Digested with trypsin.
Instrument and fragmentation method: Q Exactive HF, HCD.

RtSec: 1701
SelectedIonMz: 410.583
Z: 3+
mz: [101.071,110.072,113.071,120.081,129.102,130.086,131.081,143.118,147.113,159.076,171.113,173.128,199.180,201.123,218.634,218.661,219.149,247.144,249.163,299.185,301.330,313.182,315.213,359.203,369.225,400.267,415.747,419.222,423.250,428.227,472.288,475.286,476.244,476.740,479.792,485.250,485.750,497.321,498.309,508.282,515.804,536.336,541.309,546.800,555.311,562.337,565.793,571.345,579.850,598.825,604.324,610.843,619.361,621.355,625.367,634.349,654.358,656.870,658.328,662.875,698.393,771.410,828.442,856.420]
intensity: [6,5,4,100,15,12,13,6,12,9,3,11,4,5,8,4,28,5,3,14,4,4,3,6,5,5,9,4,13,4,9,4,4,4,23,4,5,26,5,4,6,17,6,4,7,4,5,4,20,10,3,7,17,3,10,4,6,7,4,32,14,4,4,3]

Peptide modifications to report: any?
No, none to report.

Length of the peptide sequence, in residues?
The peptide is 11 residues long.

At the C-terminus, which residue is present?
Lysine, symbol K.

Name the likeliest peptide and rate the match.
ASLISEGRRLK
Confidence in the match: 0.99

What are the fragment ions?
y1-H2O 129.102, y1-NH3 130.086, a2 131.081, y1 147.113, b2 159.076, y5 2+ 315.213, y7 2+ 423.250, y8 2+ 479.792, y9 2+ 536.336, y10 2+ 579.850

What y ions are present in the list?
y1, y5, y7, y8, y9 and y10.

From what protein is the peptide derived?
Synaptotagmin-3 (Syt3, O35681), residues 470 to 480.

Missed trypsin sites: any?
The missed-cleavage count is 2, with no cut after R8 and R9.